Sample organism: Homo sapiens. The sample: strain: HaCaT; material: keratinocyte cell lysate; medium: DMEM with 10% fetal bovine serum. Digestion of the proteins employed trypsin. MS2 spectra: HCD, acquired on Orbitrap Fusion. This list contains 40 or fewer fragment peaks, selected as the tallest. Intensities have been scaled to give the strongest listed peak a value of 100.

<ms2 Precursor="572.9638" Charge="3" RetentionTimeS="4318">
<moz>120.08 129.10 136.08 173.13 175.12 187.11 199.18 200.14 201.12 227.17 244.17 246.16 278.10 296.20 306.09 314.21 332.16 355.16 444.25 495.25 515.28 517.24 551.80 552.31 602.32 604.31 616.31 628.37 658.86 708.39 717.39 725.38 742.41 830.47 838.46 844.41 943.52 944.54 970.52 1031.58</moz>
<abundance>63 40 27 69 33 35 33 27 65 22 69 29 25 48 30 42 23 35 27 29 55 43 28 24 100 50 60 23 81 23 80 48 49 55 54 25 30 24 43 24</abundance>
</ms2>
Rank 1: EGDVLTLLESEREAR (99%)
Chemical formula: C71H121N21O28
Share of listed intensity explained: 22%
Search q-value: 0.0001
Taxon: Homo sapiens
Fragment matches: 602.32 = y10++, 658.86 = y11++, 970.52 = b9+, 175.12 = y1+, 246.16 = y2+, 495.25 = y8++, 551.80 = y9++, 708.39 = y12++
Looks chimeric with: LSLLLNDISR, 2+, precursor 572.34. Ions: 201.12 = b2+, 314.21 = b3+, 604.31 = y5+, 717.39 = y6+, 830.47 = y7+